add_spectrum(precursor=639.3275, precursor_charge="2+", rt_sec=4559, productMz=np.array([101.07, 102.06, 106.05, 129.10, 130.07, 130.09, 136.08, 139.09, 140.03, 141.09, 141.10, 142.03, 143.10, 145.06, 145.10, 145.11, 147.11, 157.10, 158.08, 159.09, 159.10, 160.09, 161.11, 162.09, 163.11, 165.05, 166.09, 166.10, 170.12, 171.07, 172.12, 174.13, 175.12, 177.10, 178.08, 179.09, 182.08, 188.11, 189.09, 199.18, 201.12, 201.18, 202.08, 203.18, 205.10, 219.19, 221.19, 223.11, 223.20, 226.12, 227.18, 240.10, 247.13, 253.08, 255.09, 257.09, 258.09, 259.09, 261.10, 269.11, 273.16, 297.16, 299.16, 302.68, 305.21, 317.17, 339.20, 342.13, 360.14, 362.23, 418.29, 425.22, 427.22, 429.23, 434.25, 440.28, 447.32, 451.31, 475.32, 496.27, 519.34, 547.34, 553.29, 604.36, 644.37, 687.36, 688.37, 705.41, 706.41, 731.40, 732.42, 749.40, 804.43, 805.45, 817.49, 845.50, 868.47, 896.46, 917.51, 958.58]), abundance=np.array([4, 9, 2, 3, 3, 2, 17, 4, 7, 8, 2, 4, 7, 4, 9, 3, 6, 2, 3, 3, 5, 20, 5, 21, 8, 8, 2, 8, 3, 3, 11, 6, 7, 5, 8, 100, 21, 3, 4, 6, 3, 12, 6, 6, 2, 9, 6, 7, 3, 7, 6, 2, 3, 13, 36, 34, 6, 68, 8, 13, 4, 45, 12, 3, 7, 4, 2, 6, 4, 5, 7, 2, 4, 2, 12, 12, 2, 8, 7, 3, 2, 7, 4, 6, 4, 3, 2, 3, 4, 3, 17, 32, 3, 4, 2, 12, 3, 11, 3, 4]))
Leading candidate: [+304.2054]-ELSDFISY (confidence 0.75); else something else (confidence 0.25)
Precursor neutral mass: 1276.640 Da
Fragment ions:
| m/z | ion |
|---|---|
| 749.40 | b4 |
| 182.08 | y1 |
| 136.08 | immonium Y |
| 269.11 | y2 |
| 434.25 | b1 |
| 896.46 | b5 |
| 102.06 | immonium E |
| 305.21 | whole tag |
| 547.34 | b2 |
| 868.47 | a5 |
| 519.34 | a2 |

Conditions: Taxon: Homo sapiens. The peptides result from digestion with trypsin. Source instrument: Q Exactive.